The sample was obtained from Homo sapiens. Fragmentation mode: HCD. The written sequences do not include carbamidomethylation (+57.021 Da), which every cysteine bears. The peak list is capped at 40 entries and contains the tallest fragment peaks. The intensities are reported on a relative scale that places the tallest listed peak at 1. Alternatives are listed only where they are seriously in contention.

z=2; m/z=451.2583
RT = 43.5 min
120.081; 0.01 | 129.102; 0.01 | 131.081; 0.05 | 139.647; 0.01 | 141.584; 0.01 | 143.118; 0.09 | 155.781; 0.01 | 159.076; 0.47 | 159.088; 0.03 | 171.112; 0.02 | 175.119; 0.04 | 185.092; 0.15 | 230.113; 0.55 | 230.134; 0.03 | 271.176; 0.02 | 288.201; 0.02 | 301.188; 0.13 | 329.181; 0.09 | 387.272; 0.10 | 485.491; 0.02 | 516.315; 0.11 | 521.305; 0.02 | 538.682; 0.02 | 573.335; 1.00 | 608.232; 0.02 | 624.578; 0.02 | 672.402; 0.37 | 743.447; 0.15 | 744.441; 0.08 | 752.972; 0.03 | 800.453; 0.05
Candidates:
- TGAVGEVLR: 0.99
PTMs: none | Elemental formula: C38H68N12O13 | Theoretical neutral mass: 900.5029 Da | Precursor mass error: -0.9 ppm | Share of listed intensity explained: 85% | Order not shown by the fragments: T1-G2
Fragment assignments: y1 (175.119), y2 (288.201), y3 (387.272), y4 (516.315), y5 (573.335), y6 (672.402), y7 (743.447), b2 (159.076), b3 (230.113), b4 (329.181), y2-NH3 (271.176), a2 (131.081), a4 (301.188), internal-AV-CO (143.118), internal-AV (171.112)